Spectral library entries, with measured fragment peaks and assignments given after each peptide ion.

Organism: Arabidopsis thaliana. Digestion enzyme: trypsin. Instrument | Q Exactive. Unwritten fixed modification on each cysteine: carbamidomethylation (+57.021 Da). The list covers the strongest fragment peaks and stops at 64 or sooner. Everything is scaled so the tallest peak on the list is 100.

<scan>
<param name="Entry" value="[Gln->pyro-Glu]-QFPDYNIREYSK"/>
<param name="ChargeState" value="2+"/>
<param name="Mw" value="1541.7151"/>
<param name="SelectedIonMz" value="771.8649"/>
<moz>397.210 471.181 490.198 512.245 536.773 606.252 633.805 642.814 682.350 713.368 763.354 795.440 892.460 909.481 1070.563 1072.544 1187.568 1284.626 1309.584 1396.615</moz>
<i>9 11 9 11 45 7 19 100 28 6 10 17 9 42 13 35 45 18 23 22</i>
<ann>"y3" "b4" "" "" "y8++" "" "y10-H2O++" "y10++" "y5" "" "parent-NH3++" "y6" "y7-NH3" "y7" "" "y8" "y9" "y10" "b10" "b11"</ann>
</scan>
Match probability: 99%

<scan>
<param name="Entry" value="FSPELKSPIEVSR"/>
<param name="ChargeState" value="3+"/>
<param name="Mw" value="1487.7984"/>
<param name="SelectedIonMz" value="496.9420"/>
<moz>418.910 441.718 490.262 555.310 570.323 579.835 603.355 619.306 627.857 700.402 716.358 751.425 787.432 830.479 842.503 915.525 1028.610</moz>
<i>89 52 64 12 25 12 11 15 44 64 16 13 100 24 13 40 28</i>
<ann>"y11+++" "" "y4" "" "y10-H2O++" "" "" "" "y11++" "y6" "" "" "y7" "" "" "y8" "y9"</ann>
</scan>
Match probability: 99%

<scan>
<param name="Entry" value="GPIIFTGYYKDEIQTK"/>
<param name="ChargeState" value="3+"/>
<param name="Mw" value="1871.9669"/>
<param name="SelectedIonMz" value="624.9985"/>
<moz>389.235 441.207 457.293 466.275 489.311 512.767 577.298 582.270 591.296 595.329 614.306 618.355 622.811 633.832 643.344 662.371 673.338 700.372 704.356 710.350 719.398 733.374 737.865 746.869 777.390 787.401 794.409 803.419 806.411 818.462 823.434 859.953 861.467 924.485 1024.531 1026.531 1153.588 1244.615 1345.663</moz>
<i>13 9 17 6 9 10 19 13 11 13 9 11 34 12 11 12 54 12 9 30 43 33 15 100 23 15 18 68 15 16 22 27 27 20 61 17 56 55 54</i>
<ann>"" "" "" "" "" "y8++" "" "" "" "" "" "" "y10++" "" "" "" "y11++" "" "" "" "" "y6" "y12-H2O++" "y12++" "" "" "y13-H2O++" "y13++" "" "" "" "y14++" "y7" "" "y8" "" "" "y10" "y11"</ann>
</scan>
Match probability: 99%

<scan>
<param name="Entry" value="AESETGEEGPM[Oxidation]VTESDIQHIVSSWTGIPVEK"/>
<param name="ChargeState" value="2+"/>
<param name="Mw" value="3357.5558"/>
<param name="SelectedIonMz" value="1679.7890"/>
<moz>472.280 642.383 686.272 743.428 815.299 833.321 929.513 981.524 1016.549 1103.579 1202.640 1231.623 1263.627 1315.742 1328.635 1424.705 1452.783 1580.282 1638.771 1647.785 1670.772 1693.918 1895.992 1979.868 2025.020 2043.854 2054.976 2126.079 2156.917 2191.993 2225.143 2255.996 2526.259 2823.261 2887.271</moz>
<i>41 7 1 6 1 2 2 2 4 13 13 7 10 5 4 4 9 13 19 100 28 11 17 8 16 10 10 30 14 10 10 26 14 51 100</i>
<ann>"y4" "y6" "b7-H2O" "y7" "b8-H2O" "b8" "y8" "" "y9" "y10" "y11" "" "y23++" "y12" "" "" "y13" "" "" "parent-CH4SO++" "parent-H2O++" "y15" "y17" "" "y18" "b19" "" "y19" "b20" "b21-CH4SO" "y20" "b21" "y23" "" "b27"</ann>
</scan>
Match probability: 99%